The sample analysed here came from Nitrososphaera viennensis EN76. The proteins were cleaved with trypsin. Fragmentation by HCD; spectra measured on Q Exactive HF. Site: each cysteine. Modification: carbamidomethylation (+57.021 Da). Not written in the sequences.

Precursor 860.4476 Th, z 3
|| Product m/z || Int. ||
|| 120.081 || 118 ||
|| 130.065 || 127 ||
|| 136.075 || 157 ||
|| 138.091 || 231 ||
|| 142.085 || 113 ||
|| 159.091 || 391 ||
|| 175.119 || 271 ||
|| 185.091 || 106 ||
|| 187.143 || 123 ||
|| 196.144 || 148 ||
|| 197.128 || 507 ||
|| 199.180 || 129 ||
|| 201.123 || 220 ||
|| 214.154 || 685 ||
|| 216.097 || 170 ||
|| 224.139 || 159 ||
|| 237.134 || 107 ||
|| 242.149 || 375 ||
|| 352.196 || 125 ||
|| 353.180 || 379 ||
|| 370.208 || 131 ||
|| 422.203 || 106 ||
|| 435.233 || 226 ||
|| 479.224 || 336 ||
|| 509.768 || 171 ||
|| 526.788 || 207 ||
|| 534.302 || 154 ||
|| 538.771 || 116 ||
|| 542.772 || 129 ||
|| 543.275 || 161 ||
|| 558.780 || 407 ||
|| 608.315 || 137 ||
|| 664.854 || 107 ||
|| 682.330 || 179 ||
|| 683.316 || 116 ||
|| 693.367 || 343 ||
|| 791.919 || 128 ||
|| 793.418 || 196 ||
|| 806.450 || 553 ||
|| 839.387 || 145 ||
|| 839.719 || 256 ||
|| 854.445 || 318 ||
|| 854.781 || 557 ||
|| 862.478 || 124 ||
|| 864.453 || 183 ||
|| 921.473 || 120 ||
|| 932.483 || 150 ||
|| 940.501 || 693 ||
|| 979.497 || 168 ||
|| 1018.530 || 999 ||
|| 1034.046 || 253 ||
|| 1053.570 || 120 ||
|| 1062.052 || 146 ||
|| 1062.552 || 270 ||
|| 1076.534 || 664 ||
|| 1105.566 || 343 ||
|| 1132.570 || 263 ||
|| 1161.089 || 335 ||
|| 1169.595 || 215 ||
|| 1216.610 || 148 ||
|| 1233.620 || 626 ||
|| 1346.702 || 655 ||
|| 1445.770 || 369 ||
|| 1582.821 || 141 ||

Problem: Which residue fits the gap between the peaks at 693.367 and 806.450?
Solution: Taking the difference yields 113.083, in agreement with leucine or isoleucine (L/I), residue mass 113.084.

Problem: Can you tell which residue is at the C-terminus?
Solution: Arginine, symbol R.

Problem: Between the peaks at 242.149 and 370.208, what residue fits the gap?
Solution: The gap comes to 128.059. The residue that fits is glutamine (Q), residue mass 128.059.

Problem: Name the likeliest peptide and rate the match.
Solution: {"QLQSGWPSLHVITNPDLGYNIAR": "99%"}

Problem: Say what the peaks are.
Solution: 175.119 is y1, 693.367 is y6, 806.450 is y7, 921.473 is y8, 1018.530 is y9, 509.768 is y9++, 1132.570 is y10, 1445.770 is y13, 1582.821 is y14, 791.919 is y14++, 940.501 is y17++, 1062.052 is y19++, 1105.566 is y20++, 1169.595 is y21++, 242.149 is b2, 370.208 is b3, 1161.089 is y21-NH3++, 224.139 is b2-H2O, 352.196 is b3-H2O, 353.180 is b3-NH3, 682.330 is b6-H2O, 683.316 is b6-NH3, 979.497 is b9-H2O, 558.780 is b10-H2O++, 1216.610 is b11-NH3, 608.315 is b11-H2O++, 664.854 is b12-H2O++, 214.154 is a2, 854.445 is precursor-H2O+++, 185.091 is PS internal, 201.123 is SL internal, 216.097 is QS internal, 237.134 is HV internal, 435.233 is PSLH internal, 534.302 is PSLHV internal, 136.075 is Y immonium, 159.091 is W immonium, 854.781 is precursor-H2O+++ iso1, 1062.552 is y19++ iso1

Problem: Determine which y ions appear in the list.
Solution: y1, y6, y7, y8, y9, y10, y13, y14, y17, y19, y20 and y21.